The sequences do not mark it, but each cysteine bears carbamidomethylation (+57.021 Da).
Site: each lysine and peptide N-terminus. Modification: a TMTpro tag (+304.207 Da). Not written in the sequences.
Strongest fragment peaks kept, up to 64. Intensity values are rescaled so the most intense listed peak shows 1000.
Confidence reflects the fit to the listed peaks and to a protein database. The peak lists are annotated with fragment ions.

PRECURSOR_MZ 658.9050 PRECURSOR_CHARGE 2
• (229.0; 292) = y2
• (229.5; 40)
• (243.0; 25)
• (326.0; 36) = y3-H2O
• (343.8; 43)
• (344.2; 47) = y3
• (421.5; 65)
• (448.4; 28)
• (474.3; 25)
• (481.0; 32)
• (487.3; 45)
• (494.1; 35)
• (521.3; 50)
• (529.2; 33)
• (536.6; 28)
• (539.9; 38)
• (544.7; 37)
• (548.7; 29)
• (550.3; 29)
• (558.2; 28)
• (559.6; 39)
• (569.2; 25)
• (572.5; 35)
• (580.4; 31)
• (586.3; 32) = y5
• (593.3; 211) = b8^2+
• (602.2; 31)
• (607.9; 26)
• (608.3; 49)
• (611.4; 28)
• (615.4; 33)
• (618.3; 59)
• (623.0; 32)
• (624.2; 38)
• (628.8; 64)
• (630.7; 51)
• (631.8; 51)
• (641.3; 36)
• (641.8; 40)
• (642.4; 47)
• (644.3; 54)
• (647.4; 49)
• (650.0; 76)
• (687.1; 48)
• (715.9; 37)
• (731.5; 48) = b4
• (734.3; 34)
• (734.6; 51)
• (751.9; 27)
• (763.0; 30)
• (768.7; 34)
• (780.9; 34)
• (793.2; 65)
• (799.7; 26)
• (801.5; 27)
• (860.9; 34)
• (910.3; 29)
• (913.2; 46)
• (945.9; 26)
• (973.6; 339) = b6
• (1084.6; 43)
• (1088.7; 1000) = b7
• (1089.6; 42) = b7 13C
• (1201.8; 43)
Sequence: VIITEIDPI, probability 99%
Mods: only the fixed ones; Chemical formula: C55[13C]7H106N10[15N]2O18; Mass error: +2.3 ppm; Matched intensity: 49%; Measured neutral mass: 1315.795 Da; Cleavage: one end was not made by the enzyme; Order not shown by the fragments: V1-T4, E5-I6

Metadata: The sample derives from Mus musculus. The sample: material: retina; mixed conditions: nine mouse strains at 4, 12 and 18 months, both sexes, plus pooled carrier channel. The peptides come from proteins digested with trypsin. Data were collected with CID fragmentation on Orbitrap Eclipse. The fragment scans are low resolution (about ±0.5 m/z).